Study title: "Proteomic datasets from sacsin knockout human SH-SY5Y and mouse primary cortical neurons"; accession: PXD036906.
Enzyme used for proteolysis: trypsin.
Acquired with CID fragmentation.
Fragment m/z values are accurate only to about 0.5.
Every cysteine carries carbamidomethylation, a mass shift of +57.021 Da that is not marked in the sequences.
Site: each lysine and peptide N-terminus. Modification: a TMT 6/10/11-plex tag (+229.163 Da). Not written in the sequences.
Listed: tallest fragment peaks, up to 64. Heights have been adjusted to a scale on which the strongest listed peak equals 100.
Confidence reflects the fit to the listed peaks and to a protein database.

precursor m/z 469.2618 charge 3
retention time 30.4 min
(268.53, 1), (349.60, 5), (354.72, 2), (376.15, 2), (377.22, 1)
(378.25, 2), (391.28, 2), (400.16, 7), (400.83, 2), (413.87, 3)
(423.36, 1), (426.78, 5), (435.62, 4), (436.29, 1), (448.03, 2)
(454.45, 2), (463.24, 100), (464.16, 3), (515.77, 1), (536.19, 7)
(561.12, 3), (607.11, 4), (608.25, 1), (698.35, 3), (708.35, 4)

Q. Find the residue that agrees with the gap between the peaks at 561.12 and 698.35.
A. That is a gap of 137.23, so it matches histidine (H) (residue mass 137.06).

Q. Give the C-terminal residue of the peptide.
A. That is lysine (K).

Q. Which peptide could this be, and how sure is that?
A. TMVHTACK - confident, 99%

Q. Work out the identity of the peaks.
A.
349.60,b4^2+
354.72,y4^2+
400.16,b5^2+
435.62,b6^2+
463.24,prec-H2O^3+
536.19,y2
561.12,b3
607.11,y3
608.25,y3 13C
698.35,b4
708.35,y4

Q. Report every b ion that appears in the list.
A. b3, b4, b5 and b6.

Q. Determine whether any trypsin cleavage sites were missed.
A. Missed sites: 0.